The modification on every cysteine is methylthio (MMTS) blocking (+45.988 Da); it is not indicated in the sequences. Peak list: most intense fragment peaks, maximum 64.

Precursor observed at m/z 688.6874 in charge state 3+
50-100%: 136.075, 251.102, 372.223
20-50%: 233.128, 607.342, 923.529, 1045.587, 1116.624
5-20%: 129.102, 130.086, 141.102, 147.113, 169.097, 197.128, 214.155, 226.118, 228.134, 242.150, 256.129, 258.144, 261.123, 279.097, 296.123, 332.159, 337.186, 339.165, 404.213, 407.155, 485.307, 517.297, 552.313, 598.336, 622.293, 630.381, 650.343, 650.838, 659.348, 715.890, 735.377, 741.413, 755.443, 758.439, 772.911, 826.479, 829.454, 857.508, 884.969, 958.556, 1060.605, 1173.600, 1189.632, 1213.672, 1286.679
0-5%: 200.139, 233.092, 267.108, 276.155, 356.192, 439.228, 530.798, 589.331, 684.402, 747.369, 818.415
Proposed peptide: DYQLNLQEHPAAAQLPQK
Match confidence: confident
Close rivals: none close
Modifications: none
Chemical formula: C91H142N26O29
Error: -1.6 ppm
Explained intensity: 59%
Bonds covered: 14 of 17
Protein: NPH3 domain-containing protein (Mp_5g17270, A0AAF6BJA3)
Species: Marchantia polymorpha
Order not fixed by the main ion series: D1-Y2, A13-Q14, P16-Q17
Matched peaks: 147.113 -> y1, 372.223 -> y3, 485.307 -> y4, 684.402 -> y6, 755.443 -> y7, 826.479 -> y8, 923.529 -> y9, 530.798 -> y10++, 1189.632 -> y11, 659.348 -> y12++, 715.890 -> y13++, 772.911 -> y14++, 829.454 -> y15++, 279.097 -> b2, 407.155 -> b3, 747.369 -> b6, 129.102 -> y1-H2O, 130.086 -> y1-NH3, 258.144 -> y2-NH3, 650.343 -> y12-H2O++, 650.838 -> y12-NH3++, 884.969 -> y16-NH3++, 251.102 -> a2, 141.102 -> int. PA-CO, 169.097 -> int. PA, 200.139 -> int. LN-CO, 214.155 -> int. QL-CO, 226.118 -> int. PQ, 228.134 -> int. LN, 242.150 -> int. QL, 267.108 -> int. EH, 356.192 -> int. QLN, 439.228 -> int. PAAAQ, 552.313 -> int. PAAAQL, 136.075 -> immonium Y
Probable co-eluting peptide: YPASTVQILGAEK (2+), giving 261.123 -> b2, 276.155 -> y2, 332.159 -> b3, 404.213 -> y4, 517.297 -> y5, 630.381 -> y6, 758.439 -> y7, 857.508 -> y8, 958.556 -> y9, 1045.587 -> y10, 1116.624 -> y11, 1213.672 -> y12

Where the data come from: Sample origin: Marchantia polymorpha. For digestion, trypsin was used. Spectra from Orbitrap Exploris 480, fragmentation method HCD.